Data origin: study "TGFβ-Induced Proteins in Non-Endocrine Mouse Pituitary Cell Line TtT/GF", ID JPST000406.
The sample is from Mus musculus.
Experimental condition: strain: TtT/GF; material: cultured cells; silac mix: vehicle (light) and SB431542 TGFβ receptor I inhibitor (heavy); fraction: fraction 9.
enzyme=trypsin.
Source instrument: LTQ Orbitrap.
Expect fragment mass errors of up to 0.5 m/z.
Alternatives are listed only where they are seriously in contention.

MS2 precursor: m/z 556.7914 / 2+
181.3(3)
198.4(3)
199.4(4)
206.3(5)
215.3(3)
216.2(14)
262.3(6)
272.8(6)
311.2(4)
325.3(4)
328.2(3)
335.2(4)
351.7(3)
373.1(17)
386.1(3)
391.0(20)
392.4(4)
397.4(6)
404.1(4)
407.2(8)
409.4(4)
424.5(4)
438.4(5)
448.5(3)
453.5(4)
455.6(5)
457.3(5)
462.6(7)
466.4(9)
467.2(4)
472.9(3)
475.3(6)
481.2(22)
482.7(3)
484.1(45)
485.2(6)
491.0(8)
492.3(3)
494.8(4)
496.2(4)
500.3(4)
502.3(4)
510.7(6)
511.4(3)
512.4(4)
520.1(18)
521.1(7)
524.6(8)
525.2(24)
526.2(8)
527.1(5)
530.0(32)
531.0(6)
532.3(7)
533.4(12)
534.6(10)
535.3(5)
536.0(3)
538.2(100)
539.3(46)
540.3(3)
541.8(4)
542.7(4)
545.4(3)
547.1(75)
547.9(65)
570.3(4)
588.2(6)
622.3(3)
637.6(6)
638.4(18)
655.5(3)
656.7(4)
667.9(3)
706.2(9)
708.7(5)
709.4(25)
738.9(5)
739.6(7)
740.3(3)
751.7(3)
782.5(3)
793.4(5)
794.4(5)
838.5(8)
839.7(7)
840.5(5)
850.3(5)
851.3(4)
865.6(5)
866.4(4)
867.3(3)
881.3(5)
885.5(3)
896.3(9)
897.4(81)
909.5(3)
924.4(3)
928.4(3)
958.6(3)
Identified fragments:
y(3) +GDK[Label:13C(6)]	325.3
y(4) +L	438.4
y(5) +S	525.2
y(6) +L	638.4
y(7) +A	709.4
y(9) +GM	897.4
b(2) +SQ	216.2
b(4) +GM	404.1
b(5) +A	475.3
b(4)-H2O	386.1
b(6)-H2O	570.3
y(5) 13C	526.2
Top candidate: SQGMALSLGDK[Label:13C(6)], almost certain
Precursor error: +3.9 ppm | Share of listed intensity explained: 19% | Cleavages seen: 6 of 10 | Protein: Coatomer subunit beta (Copb1, Q9JIF7) | Residues: 933-943 | Protein's organism: Mus musculus | Measured neutral mass: 1111.568 Da | Order not shown by the fragments: S1-Q2, G3-M4, G9-K11